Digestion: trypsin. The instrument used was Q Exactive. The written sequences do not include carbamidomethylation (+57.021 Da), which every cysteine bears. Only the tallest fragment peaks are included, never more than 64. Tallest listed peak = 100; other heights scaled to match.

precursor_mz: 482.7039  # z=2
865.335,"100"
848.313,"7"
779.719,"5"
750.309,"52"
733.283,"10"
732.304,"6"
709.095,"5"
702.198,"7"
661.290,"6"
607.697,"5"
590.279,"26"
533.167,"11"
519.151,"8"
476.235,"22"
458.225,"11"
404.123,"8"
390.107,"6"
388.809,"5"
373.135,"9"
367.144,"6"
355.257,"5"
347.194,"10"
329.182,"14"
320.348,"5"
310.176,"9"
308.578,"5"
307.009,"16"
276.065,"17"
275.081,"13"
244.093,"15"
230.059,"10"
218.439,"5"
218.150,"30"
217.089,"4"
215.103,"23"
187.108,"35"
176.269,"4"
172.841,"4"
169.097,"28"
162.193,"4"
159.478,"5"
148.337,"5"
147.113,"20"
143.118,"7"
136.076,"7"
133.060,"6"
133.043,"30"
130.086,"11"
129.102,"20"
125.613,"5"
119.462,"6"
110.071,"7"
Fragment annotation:
ion	m/z
y_1+	147.113
y_2+	218.150
y_3+	347.194
y_4+	476.235
y_5+	590.279
y_6+	750.309
y_7+	865.335
b_2+	215.103
y_1-H2O+	129.102
y_1-NH3+	130.086
y_3-H2O+	329.182
y_4-H2O+	458.225
y_6-H2O+	732.304
y_6-NH3+	733.283
y_6-NH3++	367.144
y_7-NH3+	848.313
a_2+	187.108
internal NE	244.093
internal CN	275.081
internal DC	276.065
internal NEE	373.135
internal DCN	390.107
internal CNE	404.123
internal DCNE	519.151
internal CNEE	533.167
imm. C(cam)	133.043
Best candidate: VDCNEEAK [99%]
Modifications: only the fixed ones
Theoretical neutral mass: 963.3968 Da
Explained intensity: 74%
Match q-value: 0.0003
Measured neutral mass: 963.393 Da